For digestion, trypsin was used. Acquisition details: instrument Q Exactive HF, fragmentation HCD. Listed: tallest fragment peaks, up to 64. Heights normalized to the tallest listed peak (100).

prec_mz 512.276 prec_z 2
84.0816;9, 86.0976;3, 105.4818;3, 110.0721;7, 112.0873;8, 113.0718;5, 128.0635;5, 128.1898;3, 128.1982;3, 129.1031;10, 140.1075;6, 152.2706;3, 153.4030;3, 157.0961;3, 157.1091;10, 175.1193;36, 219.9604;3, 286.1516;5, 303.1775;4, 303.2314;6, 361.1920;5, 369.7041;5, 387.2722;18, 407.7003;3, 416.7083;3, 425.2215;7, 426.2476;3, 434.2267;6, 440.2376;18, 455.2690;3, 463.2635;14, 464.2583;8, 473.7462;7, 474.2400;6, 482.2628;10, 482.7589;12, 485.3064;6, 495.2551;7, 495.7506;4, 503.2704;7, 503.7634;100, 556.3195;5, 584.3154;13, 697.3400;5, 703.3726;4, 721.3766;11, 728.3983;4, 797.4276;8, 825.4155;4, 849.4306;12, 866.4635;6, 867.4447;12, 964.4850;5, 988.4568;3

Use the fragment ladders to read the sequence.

The precursor ion at m/z 512.276 carries charge 2+, so its neutral mass is 1022.537 Da.

Beginning at water plus a proton (19.018), read the y ions from the C-terminus:
y1 175.1193: +156.1015 = R
y2 303.1775: +128.0582 = Q
y3 440.2376: +137.0601 = H
y5 697.3400: +257.1024 = a gap (could be A + W, or E + Q, in either order)
y7 867.4447: +170.1047 = a gap (could be A + V, or G + L/I, in either order)
MH+ exceeds the last y ion by 156.10, corresponding to R

b series read N-terminus first; origin at a proton (1.007):
b? 455.2690: +454.2617 = a gap, not read here
b? 584.3154: +129.0464 = E
b? 721.3766: +137.0612 = H
b? 849.4306: +128.0540 = Q
Remaining mass between the last b ion and MH+ - H2O: 156.10 = R

Between the cleavages of b 455.2690 and y 697.3400, by the precursor mass: 128.06 = Q

That gives R<gap 170.1047>QEHQR; these steps do not settle the rest.

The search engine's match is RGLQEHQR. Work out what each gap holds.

- GL: calculated 170.106, observed 170.1047
Whole peptide: calculated 1022.537 Da, measured 1022.537.

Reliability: 0.99
Identified fragments:
503.7634  precursor-NH3²⁺
175.1193  y1
440.2376  y3
584.3154  b5
849.4306  b7
867.4447  y7
721.3766  b6
157.1091  y1-H2O
112.0873  Imm-R-NH3
425.2215  b7²⁺
110.0721  Imm-H
503.2704  precursor-H2O²⁺
434.2267  y7²⁺
556.3195  a5
361.1920  b6²⁺
697.3400  y5
286.1516  y2-NH3
303.1775  y2
86.0976  Imm-L/I
416.7083  b7-NH3²⁺
455.2690  b4